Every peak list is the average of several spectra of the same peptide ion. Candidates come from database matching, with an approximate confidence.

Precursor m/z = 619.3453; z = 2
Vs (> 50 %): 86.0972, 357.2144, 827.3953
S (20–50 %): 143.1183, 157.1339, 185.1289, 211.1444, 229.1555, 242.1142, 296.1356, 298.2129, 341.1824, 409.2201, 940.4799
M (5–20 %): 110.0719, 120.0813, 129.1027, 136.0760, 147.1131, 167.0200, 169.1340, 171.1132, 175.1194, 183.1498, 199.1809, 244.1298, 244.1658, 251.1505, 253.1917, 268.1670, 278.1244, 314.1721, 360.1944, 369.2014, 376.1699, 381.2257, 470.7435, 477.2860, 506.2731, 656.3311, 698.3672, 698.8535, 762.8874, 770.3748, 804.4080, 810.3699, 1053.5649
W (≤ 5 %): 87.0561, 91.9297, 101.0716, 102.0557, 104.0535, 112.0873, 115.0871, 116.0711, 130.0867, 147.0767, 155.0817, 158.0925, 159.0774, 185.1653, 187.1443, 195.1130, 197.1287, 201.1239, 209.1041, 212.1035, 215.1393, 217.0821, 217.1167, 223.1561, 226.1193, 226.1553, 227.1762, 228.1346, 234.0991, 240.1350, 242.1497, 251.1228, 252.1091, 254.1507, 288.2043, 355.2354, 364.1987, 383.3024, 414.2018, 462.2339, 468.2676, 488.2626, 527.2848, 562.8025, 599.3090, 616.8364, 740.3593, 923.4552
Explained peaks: 175.1194 -> y1 +R, 369.2014 -> y3 +GH, 468.2676 -> y4 +V, 599.3090 -> y5 +M, 656.3311 -> y6 +G, 770.3748 -> y7 +N, 827.3953 -> y8 +G, 414.2018 -> y8^2+, 940.4799 -> y9 +I, 470.7435 -> y9^2+, 1053.5649 -> y10 +I, 527.2848 -> y10^2+, 562.8025 -> y11^2+ +A, 185.1289 -> b2 +LA, 298.2129 -> b3 +I, 158.0925 -> y1-NH3, 810.3699 -> y8-NH3, 923.4552 -> y9-NH3, 462.2339 -> y9-NH3^2+, 157.1339 -> a2, 355.2354 -> internal-AIIG, 86.0972 -> immonium L/I, 87.0561 -> immonium N, 104.0535 -> immonium M, 110.0719 -> immonium H, 112.0873 -> immonium R-NH3
Likeliest peptide: LAIIGNGMVGHR (confidence 0.99)
Elemental formula: C53H92N18O14S | Theoretical neutral mass: 1236.6761 Da | Share of listed intensity explained: 39% | Bonds covered: 10 of 11

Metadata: organism=Escherichia coli. Spectra were acquired by HCD fragmentation.